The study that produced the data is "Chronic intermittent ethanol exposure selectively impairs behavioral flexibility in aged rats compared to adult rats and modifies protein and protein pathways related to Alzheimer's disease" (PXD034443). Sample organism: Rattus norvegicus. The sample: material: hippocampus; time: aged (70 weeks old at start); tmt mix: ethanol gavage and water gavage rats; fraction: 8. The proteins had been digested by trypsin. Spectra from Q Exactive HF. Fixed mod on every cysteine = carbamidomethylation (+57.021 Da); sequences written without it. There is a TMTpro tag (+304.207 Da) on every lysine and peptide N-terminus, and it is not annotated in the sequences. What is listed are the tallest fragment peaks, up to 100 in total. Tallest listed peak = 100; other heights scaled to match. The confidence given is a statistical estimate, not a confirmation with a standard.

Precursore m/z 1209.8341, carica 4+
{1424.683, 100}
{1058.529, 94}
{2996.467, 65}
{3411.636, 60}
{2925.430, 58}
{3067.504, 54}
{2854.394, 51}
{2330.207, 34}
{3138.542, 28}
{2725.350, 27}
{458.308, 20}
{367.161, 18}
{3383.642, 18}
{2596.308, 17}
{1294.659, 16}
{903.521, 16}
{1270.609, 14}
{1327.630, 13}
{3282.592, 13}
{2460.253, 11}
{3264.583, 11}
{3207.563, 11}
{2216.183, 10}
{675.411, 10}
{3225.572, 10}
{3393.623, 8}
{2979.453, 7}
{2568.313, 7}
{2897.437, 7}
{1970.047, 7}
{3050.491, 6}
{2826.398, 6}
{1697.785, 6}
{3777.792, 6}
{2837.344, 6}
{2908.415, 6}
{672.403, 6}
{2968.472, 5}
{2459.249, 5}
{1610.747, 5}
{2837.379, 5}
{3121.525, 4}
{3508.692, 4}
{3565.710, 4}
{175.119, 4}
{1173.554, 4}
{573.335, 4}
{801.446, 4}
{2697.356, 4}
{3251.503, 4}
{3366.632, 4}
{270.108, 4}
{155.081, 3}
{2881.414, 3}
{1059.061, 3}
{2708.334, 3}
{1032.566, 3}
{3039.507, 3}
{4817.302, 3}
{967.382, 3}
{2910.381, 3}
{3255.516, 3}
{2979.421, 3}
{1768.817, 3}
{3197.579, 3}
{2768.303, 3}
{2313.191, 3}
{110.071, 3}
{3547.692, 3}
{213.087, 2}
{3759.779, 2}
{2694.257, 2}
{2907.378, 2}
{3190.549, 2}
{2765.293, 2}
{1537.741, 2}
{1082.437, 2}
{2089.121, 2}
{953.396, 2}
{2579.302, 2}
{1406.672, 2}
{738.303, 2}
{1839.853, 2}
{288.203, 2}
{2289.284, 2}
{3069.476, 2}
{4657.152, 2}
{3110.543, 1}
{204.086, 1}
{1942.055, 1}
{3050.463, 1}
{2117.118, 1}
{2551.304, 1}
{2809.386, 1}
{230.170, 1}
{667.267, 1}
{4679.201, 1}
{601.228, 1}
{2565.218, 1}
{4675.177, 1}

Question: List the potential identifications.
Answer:
- RVDIDEFDENKFVDEHEEAAAASGEPGPDPCEVDGLLR (99%)

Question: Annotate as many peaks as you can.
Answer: 175.119 = y1 | 288.203 = y2 | 458.308 = y4 | 573.335 = y5 | 672.403 = y6 | 801.446 = y7 | 1058.529 = y9 | 1173.554 = y10 | 1270.609 = y11 | 1327.630 = y12 | 1424.683 = y13 | 1610.747 = y15 | 1697.785 = y16 | 1768.817 = y17 | 1839.853 = y18 | 675.411 = b3 | 903.521 = b5 | 1032.566 = b6 | 1294.659 = b8 | 1537.741 = b10 | 1970.047 = b11 | 2117.118 = b12 | 1059.061 = b12²⁺ | 2216.183 = b13 | 2460.253 = b15 | 1406.672 = b9-NH3 | 2313.191 = b14-H2O | 2579.302 = b16-H2O | 2708.334 = b17-H2O | 2837.379 = b18-H2O | 2908.415 = b19-H2O | 2979.453 = b20-H2O | 3050.491 = b21-H2O | 3121.525 = b22-H2O | 1942.055 = a11 | 2089.121 = a12 | 155.081 = internal-PG | 213.087 = internal-PD | 270.108 = internal-GPD | 367.161 = internal-PGPD | 601.228 = internal-PCEVD | 110.071 = imm(H)

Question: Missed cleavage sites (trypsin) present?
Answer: Missed cleavages: 2; C-terminal to R1 and K11.

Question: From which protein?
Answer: Actin-related protein 2/3 complex subunit 5-like protein (Arpc5l, A1L108), residues 12 to 49.